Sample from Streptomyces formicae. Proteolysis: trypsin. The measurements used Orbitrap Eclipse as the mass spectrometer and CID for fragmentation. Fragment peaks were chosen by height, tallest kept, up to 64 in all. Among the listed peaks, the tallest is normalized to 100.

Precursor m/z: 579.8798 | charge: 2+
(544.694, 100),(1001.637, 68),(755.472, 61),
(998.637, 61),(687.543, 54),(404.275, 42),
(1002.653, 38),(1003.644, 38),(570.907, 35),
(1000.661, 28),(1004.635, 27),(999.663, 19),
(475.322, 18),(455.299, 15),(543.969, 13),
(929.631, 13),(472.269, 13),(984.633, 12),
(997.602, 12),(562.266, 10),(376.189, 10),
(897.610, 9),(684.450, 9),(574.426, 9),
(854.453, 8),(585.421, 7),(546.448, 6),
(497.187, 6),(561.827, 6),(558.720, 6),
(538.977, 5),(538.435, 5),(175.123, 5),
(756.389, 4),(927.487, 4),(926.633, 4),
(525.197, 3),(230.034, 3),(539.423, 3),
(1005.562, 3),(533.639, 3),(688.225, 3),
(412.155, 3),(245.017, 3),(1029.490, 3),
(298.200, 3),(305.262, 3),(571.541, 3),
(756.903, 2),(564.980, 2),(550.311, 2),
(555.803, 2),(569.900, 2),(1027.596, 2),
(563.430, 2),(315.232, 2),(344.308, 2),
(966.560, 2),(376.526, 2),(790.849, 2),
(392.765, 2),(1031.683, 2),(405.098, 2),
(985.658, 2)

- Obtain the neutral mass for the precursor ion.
  First m/z − 1.00728, then × 2: 1157.745 Da.

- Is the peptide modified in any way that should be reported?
  Yes. Reportable: a TMTpro tag on the N-terminus.

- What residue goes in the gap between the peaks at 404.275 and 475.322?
  The peaks are 71.047 apart, matching alanine (A) with residue mass 71.037.

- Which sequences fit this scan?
  - [TMTpro]-VAVLPLSR - 99%

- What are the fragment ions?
  - y1, 175.123
- b1, 404.275
- y4, 472.269
- b2, 475.322
- y6, 684.450
- y7, 755.472
- b6, 897.610
- b7, 984.633